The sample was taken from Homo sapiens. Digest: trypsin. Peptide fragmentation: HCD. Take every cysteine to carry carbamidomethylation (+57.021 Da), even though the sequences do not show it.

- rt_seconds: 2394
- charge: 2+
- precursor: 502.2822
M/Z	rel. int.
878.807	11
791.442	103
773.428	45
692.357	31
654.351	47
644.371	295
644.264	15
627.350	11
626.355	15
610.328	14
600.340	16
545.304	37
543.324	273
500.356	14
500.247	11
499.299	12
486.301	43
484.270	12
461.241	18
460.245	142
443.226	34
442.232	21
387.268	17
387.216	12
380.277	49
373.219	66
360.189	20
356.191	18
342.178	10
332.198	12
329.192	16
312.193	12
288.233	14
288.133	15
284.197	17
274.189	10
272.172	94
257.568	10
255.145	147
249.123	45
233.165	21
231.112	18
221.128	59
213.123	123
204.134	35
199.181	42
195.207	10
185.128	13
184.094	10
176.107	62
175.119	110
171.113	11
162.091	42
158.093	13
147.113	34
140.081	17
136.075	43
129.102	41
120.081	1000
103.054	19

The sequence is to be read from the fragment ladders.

At charge 2+, a precursor m/z of 502.2822 gives a neutral mass of 1002.550 Da.

y ladder, read from the C-terminal end, beginning with water plus a proton (19.018):
y1 175.119: +156.101 = R
y2 272.172: +97.053 = P
y3 373.219: +101.047 = T
y4 486.301: +113.082 = L/I
y5 543.324: +57.023 = G
y6 644.371: +101.047 = T
y7 791.442: +147.071 = F
Difference between MH+ and the last y ion: 212.12 = an unread stretch

b-ion series, N-terminus onward, starting at 1.007 (a proton):
b(n) 213.123: +212.116 = an unread stretch
b(n) 360.189: +147.066 = F
b(n) 461.241: +101.052 = T

Together the steps give <gap 212.116>FTGLTPR, with each open stretch written as its mass. Mass does not tell L from I, so L stands for either.

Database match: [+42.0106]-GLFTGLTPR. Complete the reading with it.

[+42.0106]-GL weighs 212.116, for the gap of 212.116.
Its calculated mass is 1002.550 Da, and the precursor gives 1002.550.

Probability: 0.99
Labelled peaks: 120.081 is immonium F, 158.093 is y1-NH3, 171.113 is int. GL, 175.119 is y1, 185.128 is a2, 213.123 is b2, 221.128 is int. FT-CO, 231.112 is int. FT-H2O, 249.123 is int. FT, 255.145 is y2-NH3, 272.172 is y2, 312.193 is int. LTP, 332.198 is a3, 342.178 is b3-H2O, 356.191 is y3-NH3, 360.189 is b3, 373.219 is y3, 387.216 is y7-H2O++, 443.226 is b4-H2O, 461.241 is b4, 486.301 is y4, 500.247 is b5-H2O, 543.324 is y5, 626.355 is y6-H2O, 627.350 is y6-NH3, 644.371 is y6, 773.428 is y7-H2O, 791.442 is y7